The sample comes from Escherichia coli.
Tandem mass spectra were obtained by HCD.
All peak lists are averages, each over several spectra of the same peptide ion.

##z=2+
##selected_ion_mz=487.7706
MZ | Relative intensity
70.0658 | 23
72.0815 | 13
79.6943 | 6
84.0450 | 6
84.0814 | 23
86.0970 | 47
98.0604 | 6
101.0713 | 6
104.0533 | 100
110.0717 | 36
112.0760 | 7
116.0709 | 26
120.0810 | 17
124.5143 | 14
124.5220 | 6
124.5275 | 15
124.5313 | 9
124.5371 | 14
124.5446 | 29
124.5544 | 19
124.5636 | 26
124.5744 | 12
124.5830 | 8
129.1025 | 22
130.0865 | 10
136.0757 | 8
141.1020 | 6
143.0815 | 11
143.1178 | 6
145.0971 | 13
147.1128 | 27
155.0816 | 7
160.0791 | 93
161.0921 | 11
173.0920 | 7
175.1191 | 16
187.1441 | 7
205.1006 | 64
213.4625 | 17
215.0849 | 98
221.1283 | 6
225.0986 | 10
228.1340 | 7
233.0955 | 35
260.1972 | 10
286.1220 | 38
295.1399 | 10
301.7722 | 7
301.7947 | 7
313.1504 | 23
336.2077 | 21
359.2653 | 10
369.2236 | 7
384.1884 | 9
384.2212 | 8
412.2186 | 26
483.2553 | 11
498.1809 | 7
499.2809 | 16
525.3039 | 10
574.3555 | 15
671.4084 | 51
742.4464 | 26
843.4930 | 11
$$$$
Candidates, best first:
1. MTAPSQVLK [secure, 99%]
Modifications: none
Matched intensity: 60%
Cleavages seen: 7 of 8
Protein's organism: Escherichia coli
Residues the ladder does not order: S5-Q6
Explained peaks: immonium M (104.0533), b2-H2O+ (215.0849), a2+ (205.1006), y6+ (671.4084), immonium L/I (86.0970), b3-H2O+ (286.1220), b2+ (233.0955), y1+ (147.1128), internal PSQV (412.2186), y7+ (742.4464), immonium P (70.0658), internal PSQ (313.1504), immonium K-NH3 (84.0814), y1-H2O+ (129.1025), y6++ (336.2077), y5+ (574.3555), internal TA-CO (145.0971), immonium V (72.0815), y8+ (843.4930), internal PSQVL (525.3039), internal PSQ-H2O (295.1399), y3+ (359.2653), y2+ (260.1972), y1-NH3+ (130.0865), internal APSQ (384.1884), internal TA-H2O (155.0816), internal QV (228.1340), internal TA (173.0920), immonium Q-NH3 (84.0450), immonium Q (101.0713)